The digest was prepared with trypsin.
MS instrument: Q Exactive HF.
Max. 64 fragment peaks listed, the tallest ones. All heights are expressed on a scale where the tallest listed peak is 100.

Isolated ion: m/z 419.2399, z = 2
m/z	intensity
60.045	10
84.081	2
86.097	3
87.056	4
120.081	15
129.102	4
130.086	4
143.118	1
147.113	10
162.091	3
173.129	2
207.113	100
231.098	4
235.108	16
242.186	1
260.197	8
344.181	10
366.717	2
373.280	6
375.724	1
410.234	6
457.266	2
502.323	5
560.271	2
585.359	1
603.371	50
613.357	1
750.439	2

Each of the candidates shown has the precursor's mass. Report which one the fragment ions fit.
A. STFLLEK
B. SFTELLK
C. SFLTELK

Option B. A count of matched b and y ions gives 4 for A, 8 for B and 6 for C.

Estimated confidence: near certain
Identified fragments: 207.113: a2 | 603.371: y5 | 235.108: b2 | 120.081: immonium F | 344.181: int. TEL | 147.113: y1 | 60.045: a1 | 260.197: y2 | 410.234: precursor-H2O 2+ | 373.280: y3 | 502.323: y4 | 129.102: y1-H2O | 130.086: y1-NH3 | 231.098: int. TE | 86.097: immonium L/I | 84.081: immonium K-NH3 | 457.266: int. TELL | 366.717: y6-H2O 2+ | 750.439: y6 | 560.271: b5-H2O | 375.724: y6 2+ | 585.359: y5-H2O | 242.186: y2-H2O